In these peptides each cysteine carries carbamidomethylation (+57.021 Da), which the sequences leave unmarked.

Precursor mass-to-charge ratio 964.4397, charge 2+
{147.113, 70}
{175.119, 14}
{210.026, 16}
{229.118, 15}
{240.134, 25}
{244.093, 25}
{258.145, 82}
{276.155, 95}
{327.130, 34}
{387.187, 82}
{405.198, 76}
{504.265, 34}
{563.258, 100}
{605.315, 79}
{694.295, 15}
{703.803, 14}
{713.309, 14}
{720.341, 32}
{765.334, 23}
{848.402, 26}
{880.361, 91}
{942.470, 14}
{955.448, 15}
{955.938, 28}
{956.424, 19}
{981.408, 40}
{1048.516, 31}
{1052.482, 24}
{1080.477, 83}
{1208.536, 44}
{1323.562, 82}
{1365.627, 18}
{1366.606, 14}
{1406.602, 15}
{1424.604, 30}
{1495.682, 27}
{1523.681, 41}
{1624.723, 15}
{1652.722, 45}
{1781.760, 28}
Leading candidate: RGYADMADTVQDTVEEK
Estimated probability: 0.99
Mods: none
Calculated monoisotopic mass: 1926.8629 Da
Precursor mass error: +1.0 ppm
Intensity explained: 88%
Cleavages seen: 12 of 16
From protein: Uncharacterized protein (LtaPh_0305800, A0A640K7D3)
Residues: 365-381
Species: Leishmania tarentolae
Neutral mass: 1926.865 Da
Residues the ladder does not order: R1-D5
Fragment annotation: 563.258 [b5], 276.155 [y2], 880.361 [b8], 1080.477 [b10], 258.145 [y2-H2O], 1323.562 [b12], 387.187 [y3-H2O], 605.315 [y5], 405.198 [y3], 147.113 [y1], 1652.722 [b15], 1208.536 [b11], 1523.681 [b14], 981.408 [b9], 504.265 [y4], 720.341 [y6], 1048.516 [y9], 1424.604 [b13], 1781.760 [b16], 1495.682 [a14], 848.402 [y7], 244.093 [internal QD], 1052.482 [a10], 765.334 [b7], 1365.627 [y12], 1624.723 [a15], 1406.602 [b13-H2O], 694.295 [b6], 229.118 [internal VE], 703.803 [b13-H2O²⁺]

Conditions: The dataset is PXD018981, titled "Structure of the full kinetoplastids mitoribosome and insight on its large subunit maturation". The study's record names Leishmania tarentolae and Trypanosoma cruzi cruzi. Protease: trypsin. Fragmentation: HCD; instrument: Q Exactive.